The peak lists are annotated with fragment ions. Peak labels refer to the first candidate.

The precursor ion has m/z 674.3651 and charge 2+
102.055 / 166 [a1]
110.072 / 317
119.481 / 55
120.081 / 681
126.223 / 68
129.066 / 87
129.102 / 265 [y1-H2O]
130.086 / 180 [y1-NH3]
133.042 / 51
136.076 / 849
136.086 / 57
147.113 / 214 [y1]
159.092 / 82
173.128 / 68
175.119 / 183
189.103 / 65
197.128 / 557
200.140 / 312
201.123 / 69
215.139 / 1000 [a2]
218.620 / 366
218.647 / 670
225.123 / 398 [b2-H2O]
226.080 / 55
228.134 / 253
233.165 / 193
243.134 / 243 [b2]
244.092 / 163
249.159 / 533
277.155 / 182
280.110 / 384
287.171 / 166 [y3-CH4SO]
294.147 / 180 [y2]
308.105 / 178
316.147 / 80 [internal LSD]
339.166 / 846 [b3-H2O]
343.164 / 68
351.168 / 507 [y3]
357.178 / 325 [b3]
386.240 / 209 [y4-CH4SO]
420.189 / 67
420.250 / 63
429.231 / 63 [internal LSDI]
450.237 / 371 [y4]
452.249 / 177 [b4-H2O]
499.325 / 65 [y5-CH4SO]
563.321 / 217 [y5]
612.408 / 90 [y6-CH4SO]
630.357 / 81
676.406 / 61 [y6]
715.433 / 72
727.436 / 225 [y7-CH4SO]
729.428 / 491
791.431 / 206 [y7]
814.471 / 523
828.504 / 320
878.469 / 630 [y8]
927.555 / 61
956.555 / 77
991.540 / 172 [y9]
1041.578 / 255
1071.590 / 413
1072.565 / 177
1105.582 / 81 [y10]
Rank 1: ELNLSDIIVGM[Oxidation]K
Confidence: 99%
Modifications: oxidation on M11 | Formula: C58H102N14O20S | Calculated monoisotopic mass: 1346.7116 Da | Error: +3.0 ppm | Bond coverage: 10 of 11 | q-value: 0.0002 | Order not shown by the fragments: E1-L2

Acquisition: The sample material stems from Drosophila melanogaster. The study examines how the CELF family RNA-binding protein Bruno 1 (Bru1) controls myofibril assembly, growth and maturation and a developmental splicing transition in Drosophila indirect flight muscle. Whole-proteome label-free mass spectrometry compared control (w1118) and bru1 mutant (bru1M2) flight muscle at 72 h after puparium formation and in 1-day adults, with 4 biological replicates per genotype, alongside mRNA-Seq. Digested with trypsin. Instrument: Q Exactive HF, HCD.